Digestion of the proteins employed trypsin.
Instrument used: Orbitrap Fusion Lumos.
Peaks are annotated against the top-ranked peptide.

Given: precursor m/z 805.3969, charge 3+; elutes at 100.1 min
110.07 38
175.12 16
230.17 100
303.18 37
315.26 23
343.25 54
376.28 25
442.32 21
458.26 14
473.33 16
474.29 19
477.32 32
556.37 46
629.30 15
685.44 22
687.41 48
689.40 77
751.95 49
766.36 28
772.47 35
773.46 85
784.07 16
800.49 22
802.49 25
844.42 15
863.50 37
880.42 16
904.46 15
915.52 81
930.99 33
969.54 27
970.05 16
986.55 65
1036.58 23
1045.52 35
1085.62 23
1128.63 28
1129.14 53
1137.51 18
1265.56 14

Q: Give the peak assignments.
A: y1 = 175.12; y2 = 303.18; b1 = 343.25; b2 = 442.32; b3 = 556.37; b4 = 687.41; b5 = 800.49; b6 = 915.52; b7 = 986.55; b8 = 1085.62; y5-64 = 629.30; y6-64 = 766.36; y9-64 = 1137.51; y10-64 = 1265.56; b7-17 = 969.54; a1 = 315.26; precursor-64(3+) = 784.07; H immonium = 110.07; whole tag = 230.17

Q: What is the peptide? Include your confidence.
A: {"[TMT6plex]-LVNMLDAVQENQHNM[Oxidation]EQR": 0.99}

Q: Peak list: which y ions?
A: y1 and y2.

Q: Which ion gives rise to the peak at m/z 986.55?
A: Assignment for m/z 986.55: b7, i.e. the first 7 residues (LVNMLDA), charge 1+.

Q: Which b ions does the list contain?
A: b1, b2, b3, b4, b5, b6, b7 and b8.